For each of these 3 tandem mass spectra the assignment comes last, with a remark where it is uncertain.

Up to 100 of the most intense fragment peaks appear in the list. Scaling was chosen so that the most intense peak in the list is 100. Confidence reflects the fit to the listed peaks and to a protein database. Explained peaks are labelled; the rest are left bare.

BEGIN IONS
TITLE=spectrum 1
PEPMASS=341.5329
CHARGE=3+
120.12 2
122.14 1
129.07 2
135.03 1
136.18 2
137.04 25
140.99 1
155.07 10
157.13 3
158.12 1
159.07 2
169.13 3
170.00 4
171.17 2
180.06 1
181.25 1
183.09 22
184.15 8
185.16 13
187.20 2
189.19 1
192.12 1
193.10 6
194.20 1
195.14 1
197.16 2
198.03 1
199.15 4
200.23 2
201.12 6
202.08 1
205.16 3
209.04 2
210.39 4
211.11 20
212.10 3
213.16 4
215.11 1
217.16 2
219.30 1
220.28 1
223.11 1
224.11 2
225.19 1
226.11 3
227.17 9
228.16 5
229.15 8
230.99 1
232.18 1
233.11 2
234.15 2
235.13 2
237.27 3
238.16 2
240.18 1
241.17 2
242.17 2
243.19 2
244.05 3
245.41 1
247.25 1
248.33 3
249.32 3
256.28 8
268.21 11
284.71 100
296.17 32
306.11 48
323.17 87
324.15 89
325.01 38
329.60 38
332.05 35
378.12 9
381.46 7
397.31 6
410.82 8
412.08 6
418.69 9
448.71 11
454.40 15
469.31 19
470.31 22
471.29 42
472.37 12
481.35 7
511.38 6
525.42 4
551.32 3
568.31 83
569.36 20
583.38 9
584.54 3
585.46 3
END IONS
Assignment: unassigned

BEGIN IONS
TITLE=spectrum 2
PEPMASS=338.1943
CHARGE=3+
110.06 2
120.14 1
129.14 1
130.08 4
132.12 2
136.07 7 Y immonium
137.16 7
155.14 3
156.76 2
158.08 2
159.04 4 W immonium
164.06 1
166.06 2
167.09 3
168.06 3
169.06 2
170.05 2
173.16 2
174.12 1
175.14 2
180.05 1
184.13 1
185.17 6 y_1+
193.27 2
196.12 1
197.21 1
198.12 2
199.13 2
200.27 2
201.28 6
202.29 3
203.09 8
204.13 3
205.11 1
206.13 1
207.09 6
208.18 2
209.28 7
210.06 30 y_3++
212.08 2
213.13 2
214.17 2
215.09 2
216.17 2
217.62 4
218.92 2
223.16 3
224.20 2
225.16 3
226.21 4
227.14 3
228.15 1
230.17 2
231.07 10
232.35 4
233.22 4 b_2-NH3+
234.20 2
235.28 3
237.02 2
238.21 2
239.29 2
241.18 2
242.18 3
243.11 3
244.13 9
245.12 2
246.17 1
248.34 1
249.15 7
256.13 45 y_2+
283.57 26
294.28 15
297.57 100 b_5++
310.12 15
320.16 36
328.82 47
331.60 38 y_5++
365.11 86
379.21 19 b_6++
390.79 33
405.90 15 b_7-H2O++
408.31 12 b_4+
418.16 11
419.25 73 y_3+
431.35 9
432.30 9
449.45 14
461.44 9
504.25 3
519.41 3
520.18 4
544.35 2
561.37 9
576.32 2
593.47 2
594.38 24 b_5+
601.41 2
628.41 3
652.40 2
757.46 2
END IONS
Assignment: K(+8)LTGWYAR(+10)
ID confidence: 95%
PTMs: a heavy SILAC label on K1 and a heavy SILAC label on R8
Residues whose order the peaks leave open: K1-T3

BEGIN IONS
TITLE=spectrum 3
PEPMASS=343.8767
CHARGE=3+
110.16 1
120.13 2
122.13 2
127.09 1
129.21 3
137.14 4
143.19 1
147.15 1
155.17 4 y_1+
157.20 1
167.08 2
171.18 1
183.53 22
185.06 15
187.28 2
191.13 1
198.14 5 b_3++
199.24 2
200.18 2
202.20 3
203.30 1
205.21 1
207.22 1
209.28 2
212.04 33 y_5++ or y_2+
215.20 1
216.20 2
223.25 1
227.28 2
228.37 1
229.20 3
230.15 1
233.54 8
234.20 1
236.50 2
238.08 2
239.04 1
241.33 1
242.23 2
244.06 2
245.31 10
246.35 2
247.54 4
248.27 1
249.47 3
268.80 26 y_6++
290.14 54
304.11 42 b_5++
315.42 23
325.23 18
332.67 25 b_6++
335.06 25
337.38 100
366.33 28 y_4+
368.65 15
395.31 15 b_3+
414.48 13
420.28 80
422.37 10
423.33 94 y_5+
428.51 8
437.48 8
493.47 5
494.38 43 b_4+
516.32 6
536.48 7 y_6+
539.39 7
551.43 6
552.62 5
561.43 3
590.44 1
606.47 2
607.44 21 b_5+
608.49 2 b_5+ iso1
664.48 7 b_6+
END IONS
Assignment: IR(+10)DVIGPGGK(+8)
ID confidence: 99%
PTMs: a heavy SILAC label on R2 and a heavy SILAC label on K10
Residues whose order the peaks leave open: I1-D3, P7-G9

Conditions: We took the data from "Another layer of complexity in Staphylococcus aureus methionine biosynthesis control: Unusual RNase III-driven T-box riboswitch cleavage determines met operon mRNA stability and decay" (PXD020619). The analysed material came from Staphylococcus aureus subsp. aureus str. Newman. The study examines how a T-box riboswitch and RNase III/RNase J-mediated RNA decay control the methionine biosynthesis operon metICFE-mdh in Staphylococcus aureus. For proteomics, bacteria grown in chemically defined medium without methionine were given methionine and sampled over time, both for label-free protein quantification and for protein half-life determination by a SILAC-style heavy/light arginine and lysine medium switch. The sample was digested using trypsin. Low-resolution MS/MS; allow 0.5 m/z on fragment masses.